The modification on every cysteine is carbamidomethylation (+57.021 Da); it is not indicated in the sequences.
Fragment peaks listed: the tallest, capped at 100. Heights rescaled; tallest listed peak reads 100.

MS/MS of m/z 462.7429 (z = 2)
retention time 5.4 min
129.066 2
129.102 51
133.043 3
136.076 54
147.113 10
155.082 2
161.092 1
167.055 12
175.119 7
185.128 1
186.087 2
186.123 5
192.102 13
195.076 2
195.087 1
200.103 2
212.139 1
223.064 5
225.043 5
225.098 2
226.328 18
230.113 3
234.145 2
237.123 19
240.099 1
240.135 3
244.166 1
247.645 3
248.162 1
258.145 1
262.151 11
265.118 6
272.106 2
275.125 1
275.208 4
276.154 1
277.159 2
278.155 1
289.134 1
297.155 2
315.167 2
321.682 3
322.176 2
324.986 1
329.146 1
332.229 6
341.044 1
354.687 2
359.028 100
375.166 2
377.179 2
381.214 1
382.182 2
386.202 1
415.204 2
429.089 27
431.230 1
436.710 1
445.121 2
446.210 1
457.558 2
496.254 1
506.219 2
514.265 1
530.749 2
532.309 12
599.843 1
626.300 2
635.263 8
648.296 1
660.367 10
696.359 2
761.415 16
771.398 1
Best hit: YTQAEGKK [confident, 98%]
Modifications: none; Elemental formula: C40H65N11O14; Precursor mass error: +0.0 ppm; Share of listed intensity explained: 42%; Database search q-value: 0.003; Protein: acylphosphatase (Acyp1, A0A0G2K899); Protein positions: 141-148; Order not fixed by the main ion series: A4-E5
Peaks accounted for: 136.076 is Imm-Y | 129.102 is y1-H2O | 237.123 is a2 | 761.415 is y7 | 532.309 is y5 | 660.367 is y6 | 147.113 is y1 | 332.229 is y3 | 265.118 is b2 | 275.208 is y2 | 321.682 is y6-H2O++ | 375.166 is b3-H2O | 297.155 is internal EGK-H2O | 315.167 is internal EGK | 322.176 is y6-NH3++ | 386.202 is internal AEGK | 258.145 is y5-NH3++ | 381.214 is y7++ | 329.146 is internal QAE

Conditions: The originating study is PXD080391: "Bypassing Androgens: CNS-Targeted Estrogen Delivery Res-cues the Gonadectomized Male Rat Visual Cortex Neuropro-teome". Species: Rattus norvegicus. The sample: strain: Brown Norway; material: visual cortex. Digestion protease: trypsin. What were the spectra measured on? Orbitrap Exploris 480.